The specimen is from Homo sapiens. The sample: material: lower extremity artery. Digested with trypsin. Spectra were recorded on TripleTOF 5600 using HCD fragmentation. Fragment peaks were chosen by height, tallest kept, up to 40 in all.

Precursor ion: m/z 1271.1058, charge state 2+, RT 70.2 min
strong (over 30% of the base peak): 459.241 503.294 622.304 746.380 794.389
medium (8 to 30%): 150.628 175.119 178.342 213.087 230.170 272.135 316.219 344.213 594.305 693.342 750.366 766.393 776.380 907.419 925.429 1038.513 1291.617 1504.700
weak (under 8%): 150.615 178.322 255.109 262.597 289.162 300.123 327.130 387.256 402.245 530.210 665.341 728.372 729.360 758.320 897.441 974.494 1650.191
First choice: [TMT6plex]-NDYATMLPDSTEIDQDTINR
Chance of being right: 99%
Alternative assignments: none close
Modifications: a TMT 6/10/11-plex tag on the N-terminus
Monoisotopic mass: 2540.1904 Da
Matched intensity: 80%
Cleavages seen: 14 of 19
Taxon: Homo sapiens
Order taken from the database: P8-D9, S10-E12, I13-D14, Q15-D16
Fragment assignments: 175.119: y1, 289.162: y2, 402.245: y3, 503.294: y4, 746.380: y6, 974.494: y8, 1291.617: y11, 344.213: b1, 459.241: b2, 622.304: b3, 693.342: b4, 794.389: b5, 925.429: b6, 1038.513: b7, 272.135: y2-NH3, 728.372: y6-H2O, 729.360: y6-NH3, 776.380: b5-H2O, 907.419: b6-H2O, 316.219: a1, 594.305: a3, 766.393: a5, 213.087: internal PD, 530.210: internal PDSTE, 230.170: cleaved tag